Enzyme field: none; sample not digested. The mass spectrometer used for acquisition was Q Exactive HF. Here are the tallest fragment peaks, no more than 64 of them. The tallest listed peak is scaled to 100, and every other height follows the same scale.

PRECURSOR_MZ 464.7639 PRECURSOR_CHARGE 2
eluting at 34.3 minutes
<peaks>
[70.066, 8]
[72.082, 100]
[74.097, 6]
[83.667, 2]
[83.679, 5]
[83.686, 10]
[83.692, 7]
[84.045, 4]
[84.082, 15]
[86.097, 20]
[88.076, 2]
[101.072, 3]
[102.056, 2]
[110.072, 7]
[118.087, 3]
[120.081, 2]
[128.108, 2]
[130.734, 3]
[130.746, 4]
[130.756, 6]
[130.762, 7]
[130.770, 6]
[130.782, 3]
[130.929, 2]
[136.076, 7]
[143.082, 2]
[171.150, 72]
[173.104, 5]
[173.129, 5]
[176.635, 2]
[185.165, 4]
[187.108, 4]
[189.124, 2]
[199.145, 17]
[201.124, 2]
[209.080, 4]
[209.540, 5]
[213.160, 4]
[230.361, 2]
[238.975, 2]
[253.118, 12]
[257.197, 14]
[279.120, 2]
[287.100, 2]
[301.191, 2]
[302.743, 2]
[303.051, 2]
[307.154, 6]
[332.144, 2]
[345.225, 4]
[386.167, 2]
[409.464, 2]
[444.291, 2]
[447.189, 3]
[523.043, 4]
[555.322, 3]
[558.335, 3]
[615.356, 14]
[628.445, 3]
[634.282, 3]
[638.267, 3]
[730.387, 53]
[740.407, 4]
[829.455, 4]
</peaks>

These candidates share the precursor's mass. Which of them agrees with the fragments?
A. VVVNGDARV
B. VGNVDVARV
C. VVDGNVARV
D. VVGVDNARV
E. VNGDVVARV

Option C.

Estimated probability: 98%
Fragment matches: 118.087: y1, 345.225: y3, 444.291: y4, 558.335: y5, 615.356: y6, 730.387: y7, 829.455: y8, 199.145: b2, 171.150: a2, 287.100: internal DGN, 386.167: internal VDGN, 72.082: immonium V